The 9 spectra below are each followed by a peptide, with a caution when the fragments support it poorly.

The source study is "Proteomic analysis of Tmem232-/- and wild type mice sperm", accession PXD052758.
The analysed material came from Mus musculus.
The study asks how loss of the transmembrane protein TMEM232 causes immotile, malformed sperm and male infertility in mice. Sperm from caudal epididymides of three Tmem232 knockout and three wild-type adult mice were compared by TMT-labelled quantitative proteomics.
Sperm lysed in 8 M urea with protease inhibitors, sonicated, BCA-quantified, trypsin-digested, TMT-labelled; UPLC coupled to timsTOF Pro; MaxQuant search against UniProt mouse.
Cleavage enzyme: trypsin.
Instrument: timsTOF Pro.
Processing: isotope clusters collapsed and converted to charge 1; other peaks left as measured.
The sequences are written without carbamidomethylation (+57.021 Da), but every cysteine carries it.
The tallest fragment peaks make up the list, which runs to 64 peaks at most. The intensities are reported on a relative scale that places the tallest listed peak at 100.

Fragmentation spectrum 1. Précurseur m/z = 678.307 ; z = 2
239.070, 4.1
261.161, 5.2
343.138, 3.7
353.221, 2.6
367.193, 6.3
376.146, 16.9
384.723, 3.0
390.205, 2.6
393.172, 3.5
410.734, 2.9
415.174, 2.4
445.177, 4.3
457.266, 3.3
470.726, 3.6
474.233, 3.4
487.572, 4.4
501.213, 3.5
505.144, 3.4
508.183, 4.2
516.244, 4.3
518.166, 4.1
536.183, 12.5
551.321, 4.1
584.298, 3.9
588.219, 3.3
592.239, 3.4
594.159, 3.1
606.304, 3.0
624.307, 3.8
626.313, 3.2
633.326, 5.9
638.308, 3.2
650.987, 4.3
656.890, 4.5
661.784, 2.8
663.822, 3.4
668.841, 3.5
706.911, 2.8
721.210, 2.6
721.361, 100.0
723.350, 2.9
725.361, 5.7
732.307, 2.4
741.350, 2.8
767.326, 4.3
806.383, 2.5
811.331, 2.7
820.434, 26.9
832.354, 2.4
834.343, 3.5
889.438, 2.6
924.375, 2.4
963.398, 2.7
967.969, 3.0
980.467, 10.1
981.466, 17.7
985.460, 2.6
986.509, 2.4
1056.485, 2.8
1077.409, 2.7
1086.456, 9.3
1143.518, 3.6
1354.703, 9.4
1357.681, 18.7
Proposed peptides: {"DPYCVPNTYAR": "99%"}
Matched intensity: 46%
From protein: Disintegrin and metalloproteinase domain-containing protein 5 (Adam5, Q3TTE0)
Observed mass: 1354.599 Da
Order not shown by the fragments: D1-P2, N7-R11
Fragment matches:
376.146 b3
508.183 a4
518.166 b4-H2O
536.183 b4
606.304 y5-H2O
624.307 y5
721.361 y6
732.307 b6
820.434 y7
980.467 y8
1143.518 y9

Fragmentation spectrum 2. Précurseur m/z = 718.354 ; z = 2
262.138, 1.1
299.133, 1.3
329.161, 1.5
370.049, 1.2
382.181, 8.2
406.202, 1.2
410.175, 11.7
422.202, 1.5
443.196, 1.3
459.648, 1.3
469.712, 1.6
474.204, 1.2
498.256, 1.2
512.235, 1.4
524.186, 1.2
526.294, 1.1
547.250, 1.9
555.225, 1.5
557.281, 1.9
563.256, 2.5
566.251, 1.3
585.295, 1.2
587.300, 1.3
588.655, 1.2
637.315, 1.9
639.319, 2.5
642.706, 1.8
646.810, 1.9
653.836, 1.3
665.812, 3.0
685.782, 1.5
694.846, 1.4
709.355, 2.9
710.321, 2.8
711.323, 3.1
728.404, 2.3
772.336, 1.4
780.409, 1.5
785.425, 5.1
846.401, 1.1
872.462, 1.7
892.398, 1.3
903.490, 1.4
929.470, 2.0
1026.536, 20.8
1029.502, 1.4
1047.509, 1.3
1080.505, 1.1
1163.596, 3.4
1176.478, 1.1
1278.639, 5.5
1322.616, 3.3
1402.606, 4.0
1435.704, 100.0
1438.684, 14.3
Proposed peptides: {"SAGGHPGSGPQLGTGR": "90%"}
Matched intensity: 65%
From protein: PDZ domain-containing protein GIPC1 (Gipc1, Q9Z0G0)
Observed mass: 1434.693 Da
Order not shown by the fragments: S1-A2, P10-R16
Fragment matches:
299.133 internal-PGSG
382.181 a5
410.175 b5
639.319 y14²⁺
709.355 p-H2O²⁺
728.404 y7
785.425 y8
872.462 y9
929.470 y10
1026.536 y11
1163.596 y12
1435.704 p

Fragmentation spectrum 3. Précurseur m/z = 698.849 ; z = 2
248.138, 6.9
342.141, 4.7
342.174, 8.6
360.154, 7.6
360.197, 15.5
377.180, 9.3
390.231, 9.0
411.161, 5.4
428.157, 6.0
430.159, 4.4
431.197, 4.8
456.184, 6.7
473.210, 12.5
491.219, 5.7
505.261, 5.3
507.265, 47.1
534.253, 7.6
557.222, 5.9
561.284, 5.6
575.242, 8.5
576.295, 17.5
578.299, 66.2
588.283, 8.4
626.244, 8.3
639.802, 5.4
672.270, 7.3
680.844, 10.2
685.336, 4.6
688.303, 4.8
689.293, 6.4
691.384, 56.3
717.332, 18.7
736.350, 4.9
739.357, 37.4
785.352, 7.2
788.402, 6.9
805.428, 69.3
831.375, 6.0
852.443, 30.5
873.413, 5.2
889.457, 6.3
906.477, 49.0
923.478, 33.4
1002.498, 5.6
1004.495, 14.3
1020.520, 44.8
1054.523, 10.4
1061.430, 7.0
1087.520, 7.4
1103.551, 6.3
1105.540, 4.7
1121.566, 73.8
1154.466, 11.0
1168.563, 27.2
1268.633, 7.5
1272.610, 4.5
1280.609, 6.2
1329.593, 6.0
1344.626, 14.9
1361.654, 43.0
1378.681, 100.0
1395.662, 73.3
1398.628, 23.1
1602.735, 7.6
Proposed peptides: {"QFTNTNLAFNAR": "99%"}
Matched intensity: 46%
From protein: Tektin-5 (Tekt5, G5E8A8)
Observed mass: 1395.683 Da
Order not shown by the fragments: N10-R12
Fragment matches:
248.138 a2
360.154 b3-NH3
360.197 y3
377.180 b3
473.210 b4-H2O
491.219 b4
507.265 y4
561.284 y10²⁺
575.242 b5-NH3
578.299 y5
688.303 b6-H2O
689.293 b6-NH3
691.384 y6
788.402 y7-NH3
805.428 y7
873.413 b8-NH3
889.457 y8-NH3
906.477 y8
1002.498 y9-H2O
1020.520 y9
1103.551 y10-H2O
1121.566 y10
1268.633 y11

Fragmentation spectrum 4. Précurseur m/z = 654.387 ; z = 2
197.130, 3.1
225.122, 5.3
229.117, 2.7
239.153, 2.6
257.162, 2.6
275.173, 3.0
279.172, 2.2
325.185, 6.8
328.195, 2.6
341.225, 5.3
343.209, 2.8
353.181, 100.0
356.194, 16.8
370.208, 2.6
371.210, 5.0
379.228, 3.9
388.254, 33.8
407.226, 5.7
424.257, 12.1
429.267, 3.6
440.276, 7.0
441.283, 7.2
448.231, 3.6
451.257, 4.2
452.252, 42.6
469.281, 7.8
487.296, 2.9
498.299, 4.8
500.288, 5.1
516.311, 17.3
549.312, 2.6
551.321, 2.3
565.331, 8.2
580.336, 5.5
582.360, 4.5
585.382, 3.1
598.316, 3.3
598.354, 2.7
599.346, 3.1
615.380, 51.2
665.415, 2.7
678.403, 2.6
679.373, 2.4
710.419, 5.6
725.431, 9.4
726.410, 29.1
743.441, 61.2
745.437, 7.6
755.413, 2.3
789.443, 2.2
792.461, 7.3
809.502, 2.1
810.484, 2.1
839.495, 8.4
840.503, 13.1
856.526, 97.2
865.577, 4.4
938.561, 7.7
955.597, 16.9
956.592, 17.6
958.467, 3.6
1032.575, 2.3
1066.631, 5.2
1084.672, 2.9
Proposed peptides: {"[Gln->pyro-Glu]-QIQVLQVQLQK": "99%"}
Matched intensity: 77%
From protein: Sarcolemmal membrane-associated protein (Slmap, Q3URD3)
Observed mass: 1306.759 Da
Order not shown by the fragments: Q1-I2, Q10-K11
Fragment matches:
197.130 a2
225.122 b2
257.162 y2-H2O
275.173 y2
325.185 a3
353.181 b3
356.194 internal-QVQ
370.208 internal-QLQ
388.254 y3
424.257 a4
452.252 b4
498.299 y4-H2O
516.311 y4
565.331 b5
598.354 y5-NH3
615.380 y5
726.410 y6-NH3
743.441 y6
792.461 b7
839.495 y7-NH3
856.526 y7
938.561 y8-NH3
955.597 y8
956.592 y8 isotope
1066.631 y9-NH3

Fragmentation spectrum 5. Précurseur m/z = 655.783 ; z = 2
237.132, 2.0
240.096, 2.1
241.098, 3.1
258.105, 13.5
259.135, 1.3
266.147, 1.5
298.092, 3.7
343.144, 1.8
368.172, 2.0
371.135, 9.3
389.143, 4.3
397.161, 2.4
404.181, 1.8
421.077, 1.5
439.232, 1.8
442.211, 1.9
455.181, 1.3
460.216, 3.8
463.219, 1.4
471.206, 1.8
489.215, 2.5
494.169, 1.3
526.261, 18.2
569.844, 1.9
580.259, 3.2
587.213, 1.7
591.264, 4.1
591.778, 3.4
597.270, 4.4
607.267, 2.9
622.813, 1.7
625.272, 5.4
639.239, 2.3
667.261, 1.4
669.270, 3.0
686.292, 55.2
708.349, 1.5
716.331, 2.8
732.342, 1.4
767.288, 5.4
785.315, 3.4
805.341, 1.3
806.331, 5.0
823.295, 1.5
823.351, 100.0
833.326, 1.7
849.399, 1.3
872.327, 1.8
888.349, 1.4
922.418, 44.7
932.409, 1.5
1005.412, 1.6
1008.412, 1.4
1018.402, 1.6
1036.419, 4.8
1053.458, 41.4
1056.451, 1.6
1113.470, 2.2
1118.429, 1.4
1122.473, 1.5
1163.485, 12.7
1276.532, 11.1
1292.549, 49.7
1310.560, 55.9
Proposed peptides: {"EQMVHCSYTR": "99%"}
Matched intensity: 73%
From protein: Lymphocyte antigen 6 complex locus protein G5c (Ly6g5c, Q8K1T5)
Observed mass: 1309.551 Da
Order not shown by the fragments: Y8-R10
Fragment matches:
237.132 internal-VH
240.096 b2-H2O
258.105 b2
259.135 y2-NH3
368.172 internal-MVH
371.135 b3-H2O
389.143 b3
397.161 internal-VHC
439.232 y3
526.261 y4
591.264 y9²⁺
607.267 b5-H2O
625.272 b5
669.270 y5-NH3
686.292 y5
767.288 b6-H2O
785.315 b6
805.341 y6-H2O
806.331 y6-NH3
823.351 y6
872.327 b7
922.418 y7
1036.419 y8-NH3
1053.458 y8
1118.429 b9-H2O
1310.560 p

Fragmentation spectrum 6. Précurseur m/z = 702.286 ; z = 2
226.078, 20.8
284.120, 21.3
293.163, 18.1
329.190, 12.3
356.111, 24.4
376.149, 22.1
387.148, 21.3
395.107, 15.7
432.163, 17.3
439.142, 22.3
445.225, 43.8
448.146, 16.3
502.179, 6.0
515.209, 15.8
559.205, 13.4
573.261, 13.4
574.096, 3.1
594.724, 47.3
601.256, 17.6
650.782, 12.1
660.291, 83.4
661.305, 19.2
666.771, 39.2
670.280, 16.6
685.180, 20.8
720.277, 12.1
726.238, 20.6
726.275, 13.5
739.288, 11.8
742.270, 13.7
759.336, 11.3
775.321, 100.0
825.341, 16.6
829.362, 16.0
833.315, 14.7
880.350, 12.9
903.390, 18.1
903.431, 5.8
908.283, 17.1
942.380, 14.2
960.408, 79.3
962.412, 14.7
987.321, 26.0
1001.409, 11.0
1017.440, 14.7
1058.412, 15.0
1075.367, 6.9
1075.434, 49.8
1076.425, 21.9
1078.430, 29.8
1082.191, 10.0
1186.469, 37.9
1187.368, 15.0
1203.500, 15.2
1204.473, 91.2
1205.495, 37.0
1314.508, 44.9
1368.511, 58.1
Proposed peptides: {"AQEDGQDSEDGPR": "99%"}
Matched intensity: 43%
From protein: Hepatoma-derived growth factor-related protein 2 (Hdgfl2, Q3UMU9)
Observed mass: 1402.557 Da
Order not shown by the fragments: E9-D10, G11-R13
Fragment matches:
329.190 y3
573.261 y5
660.291 y6
666.771 y12²⁺
726.275 b7-H2O
775.321 y7
903.390 y8
942.380 y9-H2O
960.408 y9
1058.412 y10-NH3
1075.367 b10
1075.434 y10
1186.469 y11-H2O
1204.473 y11
1314.508 y12-H2O

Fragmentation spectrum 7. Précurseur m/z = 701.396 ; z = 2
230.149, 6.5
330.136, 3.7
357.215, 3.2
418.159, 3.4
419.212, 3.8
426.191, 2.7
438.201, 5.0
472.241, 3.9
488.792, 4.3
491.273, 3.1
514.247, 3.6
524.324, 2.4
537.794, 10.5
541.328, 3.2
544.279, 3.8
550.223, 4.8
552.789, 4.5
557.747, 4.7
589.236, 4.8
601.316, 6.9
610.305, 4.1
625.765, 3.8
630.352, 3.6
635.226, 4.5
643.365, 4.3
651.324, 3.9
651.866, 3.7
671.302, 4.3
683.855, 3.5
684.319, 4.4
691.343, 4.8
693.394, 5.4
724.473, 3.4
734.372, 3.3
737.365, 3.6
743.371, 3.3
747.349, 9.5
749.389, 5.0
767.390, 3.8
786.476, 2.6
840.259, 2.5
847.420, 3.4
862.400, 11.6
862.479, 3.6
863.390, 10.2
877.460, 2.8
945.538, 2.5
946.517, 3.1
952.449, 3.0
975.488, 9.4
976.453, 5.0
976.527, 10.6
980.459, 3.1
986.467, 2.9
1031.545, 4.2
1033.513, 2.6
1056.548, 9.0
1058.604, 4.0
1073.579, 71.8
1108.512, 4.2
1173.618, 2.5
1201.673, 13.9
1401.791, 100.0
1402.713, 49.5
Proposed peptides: {"VTKPGGLVCLTTR": "99%"}
Matched intensity: 42%
From protein: Methyltransferase like 27 (Mettl27, Q8BGM4)
Observed mass: 1400.777 Da
Order not shown by the fragments: L7-R13
Fragment matches:
651.866 y12²⁺
862.479 y7
976.527 y9
1056.548 y10-NH3
1073.579 y10
1201.673 y11
1401.791 p

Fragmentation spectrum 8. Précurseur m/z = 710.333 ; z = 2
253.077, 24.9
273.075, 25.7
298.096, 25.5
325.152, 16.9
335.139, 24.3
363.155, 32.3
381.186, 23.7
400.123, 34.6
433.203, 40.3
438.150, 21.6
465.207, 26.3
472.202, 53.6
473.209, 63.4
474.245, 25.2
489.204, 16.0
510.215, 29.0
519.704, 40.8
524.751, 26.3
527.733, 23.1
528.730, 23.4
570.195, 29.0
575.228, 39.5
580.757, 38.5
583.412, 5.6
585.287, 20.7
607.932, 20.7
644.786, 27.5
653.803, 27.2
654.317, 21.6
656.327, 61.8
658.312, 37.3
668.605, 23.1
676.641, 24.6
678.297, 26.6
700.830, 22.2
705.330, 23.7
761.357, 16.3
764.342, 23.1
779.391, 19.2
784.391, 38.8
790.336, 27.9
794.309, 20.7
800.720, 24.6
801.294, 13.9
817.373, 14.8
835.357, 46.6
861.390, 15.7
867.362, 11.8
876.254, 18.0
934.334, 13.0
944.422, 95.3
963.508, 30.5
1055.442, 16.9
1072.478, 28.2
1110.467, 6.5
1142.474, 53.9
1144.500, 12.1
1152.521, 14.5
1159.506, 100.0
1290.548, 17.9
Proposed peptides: {"DLEINAEEETEK": "80%"}
Observed mass: 1418.651 Da
Fragment matches:
585.287 b5
656.327 b6
764.342 y6
817.373 y7-H2O
835.357 y7
1144.500 b10

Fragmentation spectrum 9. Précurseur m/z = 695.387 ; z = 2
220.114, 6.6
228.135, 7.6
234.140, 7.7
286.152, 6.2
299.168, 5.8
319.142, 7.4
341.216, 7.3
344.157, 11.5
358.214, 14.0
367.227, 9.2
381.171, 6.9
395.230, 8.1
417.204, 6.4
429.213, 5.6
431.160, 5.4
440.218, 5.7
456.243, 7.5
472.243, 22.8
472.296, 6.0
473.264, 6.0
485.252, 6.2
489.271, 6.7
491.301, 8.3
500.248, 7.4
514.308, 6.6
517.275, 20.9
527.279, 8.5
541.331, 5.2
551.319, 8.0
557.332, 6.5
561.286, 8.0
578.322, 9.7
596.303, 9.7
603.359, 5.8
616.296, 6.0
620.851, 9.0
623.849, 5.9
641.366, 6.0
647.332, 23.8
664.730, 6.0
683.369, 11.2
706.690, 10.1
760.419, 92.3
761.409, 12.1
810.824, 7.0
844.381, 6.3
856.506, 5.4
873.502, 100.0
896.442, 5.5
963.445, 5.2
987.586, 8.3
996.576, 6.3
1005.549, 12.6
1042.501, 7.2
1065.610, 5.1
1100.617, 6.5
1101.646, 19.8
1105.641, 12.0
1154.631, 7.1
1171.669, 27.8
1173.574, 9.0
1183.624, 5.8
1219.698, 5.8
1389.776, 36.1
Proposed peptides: {"AFANILLNDIASK": "90%"}
Matched intensity: 45%
From protein: Dynein axonemal heavy chain 12 (Dnah12, Q3V0Q1)
Observed mass: 1388.759 Da
Order not shown by the fragments: A1-F2, N4-I5, N8-K13
Fragment matches:
299.168 internal-ANI
341.216 internal-NIL
456.243 internal-LLND
500.248 b5-NH3
517.275 b5
647.332 y6
760.419 y7
873.502 y8
1100.617 y10
1154.631 y11-NH3
1171.669 y11
1389.776 p